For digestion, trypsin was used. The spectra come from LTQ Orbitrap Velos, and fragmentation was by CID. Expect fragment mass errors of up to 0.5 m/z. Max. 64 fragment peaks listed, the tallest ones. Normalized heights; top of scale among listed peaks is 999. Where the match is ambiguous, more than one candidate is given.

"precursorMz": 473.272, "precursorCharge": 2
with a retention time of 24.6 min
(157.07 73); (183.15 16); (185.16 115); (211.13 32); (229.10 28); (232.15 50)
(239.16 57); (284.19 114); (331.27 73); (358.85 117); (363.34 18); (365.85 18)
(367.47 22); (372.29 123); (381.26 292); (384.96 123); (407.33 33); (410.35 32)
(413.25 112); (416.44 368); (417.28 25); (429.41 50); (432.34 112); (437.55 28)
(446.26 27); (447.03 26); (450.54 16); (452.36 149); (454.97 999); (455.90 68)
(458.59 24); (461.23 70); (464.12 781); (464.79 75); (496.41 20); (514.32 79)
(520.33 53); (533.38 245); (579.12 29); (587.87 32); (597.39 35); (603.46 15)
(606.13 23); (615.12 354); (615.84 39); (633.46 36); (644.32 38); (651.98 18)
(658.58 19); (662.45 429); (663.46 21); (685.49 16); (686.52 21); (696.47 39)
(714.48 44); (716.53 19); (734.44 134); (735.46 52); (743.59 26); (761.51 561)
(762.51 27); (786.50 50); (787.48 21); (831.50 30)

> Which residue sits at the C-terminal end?
Arginine, R.

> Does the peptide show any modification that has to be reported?
No, none.

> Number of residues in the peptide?
9 residues in total.

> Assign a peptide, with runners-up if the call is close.
ALVETTVGR (0.99)

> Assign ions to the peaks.
185.16 (b2) | 232.15 (y2) | 284.19 (b3) | 331.27 (y3) | 372.29 (y7-H2O 2+) | 381.26 (y7 2+) | 413.25 (b4) | 432.34 (y4) | 464.12 (precursor-H2O 2+) | 496.41 (b5-H2O) | 514.32 (b5) | 533.38 (y5) | 597.39 (b6-H2O) | 644.32 (y6-H2O) | 662.45 (y6) | 663.46 (y6 13C) | 696.47 (b7-H2O) | 714.48 (b7) | 761.51 (y7) | 762.51 (y7 13C)

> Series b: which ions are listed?
b2, b3, b4, b5 and b7.

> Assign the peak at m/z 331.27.
At m/z 331.27: y3, corresponding to the last 3 residues (VGR), charge 1+.